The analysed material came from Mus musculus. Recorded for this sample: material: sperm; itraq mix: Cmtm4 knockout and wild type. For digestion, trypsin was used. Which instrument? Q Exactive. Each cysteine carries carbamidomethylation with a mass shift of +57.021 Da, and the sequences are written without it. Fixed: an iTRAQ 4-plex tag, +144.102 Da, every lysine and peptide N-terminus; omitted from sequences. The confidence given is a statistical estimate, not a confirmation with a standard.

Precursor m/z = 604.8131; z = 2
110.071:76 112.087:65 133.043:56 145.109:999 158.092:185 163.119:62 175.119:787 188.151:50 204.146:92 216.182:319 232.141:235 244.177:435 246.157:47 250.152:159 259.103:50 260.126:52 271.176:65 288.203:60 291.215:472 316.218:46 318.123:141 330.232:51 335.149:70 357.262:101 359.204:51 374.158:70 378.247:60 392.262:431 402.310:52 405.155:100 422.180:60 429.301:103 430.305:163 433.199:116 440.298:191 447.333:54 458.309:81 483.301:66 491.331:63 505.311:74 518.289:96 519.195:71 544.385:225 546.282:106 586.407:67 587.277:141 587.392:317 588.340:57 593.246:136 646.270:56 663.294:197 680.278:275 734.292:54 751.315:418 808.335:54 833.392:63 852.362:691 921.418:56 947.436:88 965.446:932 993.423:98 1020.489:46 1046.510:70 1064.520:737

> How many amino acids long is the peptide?
Number of residues: 10.

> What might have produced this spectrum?
VLTASGNSCR - very high, 99%

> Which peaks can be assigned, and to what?
145.109  tag ion
965.446  y9
175.119  y1
852.362  y8
244.177  b1
751.315  y7
216.182  a1
680.278  y6
440.298  b3-H2O
158.092  y1-NH3
318.123  y2-NH3
593.246  y5
357.262  b2
405.155  y3-NH3
947.436  y9-H2O
458.309  b3
519.195  y4-NH3
335.149  y2
112.087  immonium R-NH3
422.180  y3
133.043  immonium C(cam)
734.292  y7-NH3
260.126  internal-TAS
259.103  internal-SGN

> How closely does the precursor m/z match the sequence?
+1.3 ppm, based on a calculated m/z of 604.8123.